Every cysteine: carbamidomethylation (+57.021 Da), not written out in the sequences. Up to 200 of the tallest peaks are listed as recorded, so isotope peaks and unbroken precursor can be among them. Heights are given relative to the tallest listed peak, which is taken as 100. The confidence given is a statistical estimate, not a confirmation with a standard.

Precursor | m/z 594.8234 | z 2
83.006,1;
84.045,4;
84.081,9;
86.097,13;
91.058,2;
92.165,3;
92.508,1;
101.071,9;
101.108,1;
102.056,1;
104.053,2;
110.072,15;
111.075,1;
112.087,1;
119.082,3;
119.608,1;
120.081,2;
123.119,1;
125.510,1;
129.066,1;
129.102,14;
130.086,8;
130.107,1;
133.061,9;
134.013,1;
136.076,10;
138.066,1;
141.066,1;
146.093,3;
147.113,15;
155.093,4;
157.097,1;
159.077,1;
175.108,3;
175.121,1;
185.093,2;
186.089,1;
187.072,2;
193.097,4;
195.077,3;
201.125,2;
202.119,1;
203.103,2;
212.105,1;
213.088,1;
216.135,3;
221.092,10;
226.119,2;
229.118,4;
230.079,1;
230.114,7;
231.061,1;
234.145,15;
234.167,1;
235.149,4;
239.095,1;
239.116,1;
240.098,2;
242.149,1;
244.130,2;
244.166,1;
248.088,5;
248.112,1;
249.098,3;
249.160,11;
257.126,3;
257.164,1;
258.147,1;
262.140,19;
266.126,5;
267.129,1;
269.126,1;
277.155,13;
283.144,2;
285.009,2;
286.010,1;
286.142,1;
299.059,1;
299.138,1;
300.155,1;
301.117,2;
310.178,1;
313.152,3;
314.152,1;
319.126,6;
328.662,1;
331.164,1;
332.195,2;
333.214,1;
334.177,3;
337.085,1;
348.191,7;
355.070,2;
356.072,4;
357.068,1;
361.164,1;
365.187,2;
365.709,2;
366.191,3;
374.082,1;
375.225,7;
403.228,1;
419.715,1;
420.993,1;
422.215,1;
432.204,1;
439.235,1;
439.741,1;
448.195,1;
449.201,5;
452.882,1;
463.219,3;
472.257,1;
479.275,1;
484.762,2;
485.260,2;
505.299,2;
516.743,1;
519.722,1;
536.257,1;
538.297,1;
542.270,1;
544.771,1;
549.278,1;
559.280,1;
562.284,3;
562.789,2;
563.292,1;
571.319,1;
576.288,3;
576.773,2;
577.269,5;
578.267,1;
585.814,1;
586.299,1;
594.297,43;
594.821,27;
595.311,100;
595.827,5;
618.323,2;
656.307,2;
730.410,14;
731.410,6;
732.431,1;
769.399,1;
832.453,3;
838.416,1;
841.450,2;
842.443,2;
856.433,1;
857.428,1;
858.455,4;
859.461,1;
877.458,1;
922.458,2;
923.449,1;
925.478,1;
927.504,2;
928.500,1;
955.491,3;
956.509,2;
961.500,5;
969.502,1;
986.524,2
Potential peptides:
- KSQQVFAS[Dehydrated]PSK [65%]
Observed mass: 1187.632 Da
Fragment annotation: 147.11: y1; 234.15: y2; 618.32: y6; 216.14: b2; 472.26: b4; 571.32: b5; 858.46: b8; 955.49: b9; 129.10: y1-H2O; 130.09: y1-NH3; 277.16: b5-H2O²⁺; 101.11: a1; 927.50: a9; 585.81: parent-H2O²⁺; 586.30: parent-NH3²⁺; 594.82: parent²⁺; 84.05: imm Q-NH3; 84.08: imm K-NH3; 101.07: imm Q; 120.08: imm F; 130.11: y1-H2O+i; 235.15: y2+i; 859.46: b8+i; 928.50: a9+i

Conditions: Sample origin: Mus musculus. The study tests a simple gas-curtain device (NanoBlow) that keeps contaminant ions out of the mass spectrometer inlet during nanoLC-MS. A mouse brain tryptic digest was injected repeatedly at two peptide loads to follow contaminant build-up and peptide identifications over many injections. Sample details: material: brain tryptic digest; dose: 100 ng peptide injected. Protease: trypsin. The instrument in this experiment was Q Exactive; ions were fragmented by HCD.